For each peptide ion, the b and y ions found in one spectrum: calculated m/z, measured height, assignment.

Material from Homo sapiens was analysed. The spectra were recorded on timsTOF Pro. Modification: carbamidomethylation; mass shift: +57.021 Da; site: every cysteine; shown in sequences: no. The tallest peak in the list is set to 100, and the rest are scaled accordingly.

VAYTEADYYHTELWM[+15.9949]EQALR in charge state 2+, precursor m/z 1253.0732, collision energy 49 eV
288.20	48	y2
359.24	70	y3
435.22	66	b4
616.34	32	y5
635.30	11	b6
750.33	66	b7
913.39	24	b8
1314.56	53	b11
1429.69	100	y11

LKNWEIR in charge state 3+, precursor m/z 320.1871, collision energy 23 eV
288.20	78	y2
356.23	55	b3
417.25	97	y3
603.32	100	y4
717.37	69	y5

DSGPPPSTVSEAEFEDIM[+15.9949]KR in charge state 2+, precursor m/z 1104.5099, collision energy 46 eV
303.21	39	y2
357.14	81	b4
454.19	89	b5
551.25	15	b6
563.33	69	y4
678.36	71	y5
838.39	100	b9
1083.51	80	y8

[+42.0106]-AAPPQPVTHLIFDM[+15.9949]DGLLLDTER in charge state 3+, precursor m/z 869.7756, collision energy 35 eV
282.14	78	b3
379.20	52	b4
405.21	86	y3
507.26	13	b5
520.24	71	y4
584.33	13	b11^2
633.32	83	y5
647.30	73	y11^2
720.84	56	y12^2
746.40	100	y6
804.43	88	b8
833.92	53	y14^2
859.49	34	y7
874.92	50	b16^2
902.45	12	y15^2
916.51	53	y8
931.46	74	b17^2
1031.54	34	y9
1051.04	64	y18^2
1152.58	41	b21^2
1163.59	70	y20^2
1167.65	11	b11
1178.57	29	y10
1212.12	60	y21^2
1293.60	26	y11
1314.72	28	b12
1440.67	41	y12

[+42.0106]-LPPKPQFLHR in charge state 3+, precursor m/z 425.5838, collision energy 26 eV
312.18	32	y2
350.70	62	y5^2
399.22	49	y6^2
425.26	100	y3
575.36	49	b5
700.39	74	y5

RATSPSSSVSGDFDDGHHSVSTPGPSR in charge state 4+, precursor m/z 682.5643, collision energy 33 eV
513.28	66	y5
600.31	91	b6
640.30	100	b13^2
687.34	57	b7
701.36	73	y7
724.83	37	y14^2
774.37	56	b8
798.36	87	y15^2
873.44	50	b9
884.39	62	y17^2
927.90	95	y18^2
1024.52	56	y10

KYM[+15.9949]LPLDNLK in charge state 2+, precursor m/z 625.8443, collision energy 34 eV
260.20	76	y2
292.17	26	b2
374.24	21	y3
439.20	47	b3
489.27	33	y4
552.29	55	b4
602.35	35	y5
699.40	100	y6
812.49	84	y7
877.45	46	b7
959.52	32	y8
991.49	19	b8
1104.58	23	b9
1122.59	20	y9

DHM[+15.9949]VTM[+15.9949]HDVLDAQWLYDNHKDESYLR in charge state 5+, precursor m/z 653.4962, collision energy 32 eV
253.09	51	b2
288.20	19	y2
400.13	48	b3
442.67	20	b7^2
451.27	34	y3
499.20	20	b4
500.19	60	b8^2
524.26	37	y8^2
538.30	29	y4
549.72	26	b9^2
581.29	21	y9^2
600.24	18	b5
606.26	19	b10^2
638.80	32	y10^2
663.78	44	b11^2
667.34	21	y5
699.29	71	b12^2
720.33	64	y11^2
747.28	9	b6
763.32	42	b13^2
776.87	100	y12^2
782.37	30	y6
856.36	11	b14^2
869.91	79	y13^2
884.34	4	b7
910.46	25	y7
994.44	8	b16^2
999.37	9	b8
1026.97	4	y16^2
1047.52	9	y8
1098.43	7	b9
1161.56	19	y9
1177.50	23	b19^2
1211.52	15	b10
1276.59	13	y10
1525.64	3	b13

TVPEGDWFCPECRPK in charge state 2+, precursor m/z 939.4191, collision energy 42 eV
560.30	34	y4
599.27	28	b6
689.34	100	y5
785.35	45	b7
786.39	59	y6
932.41	30	b8
946.42	63	y7
1093.49	72	y8
1279.57	93	y9
1451.62	13	y11

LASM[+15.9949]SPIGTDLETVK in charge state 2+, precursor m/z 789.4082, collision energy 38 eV
272.16	51	b3
347.23	80	y3
419.20	41	b4
476.27	53	y4
506.23	48	b5
589.36	10	y5
603.28	26	b6
704.38	58	y6
716.36	56	b7
773.39	11	b8
805.43	100	y7
862.45	58	y8
874.43	42	b9
975.54	49	y9
1072.59	61	y10
1159.62	57	y11
1393.69	27	y13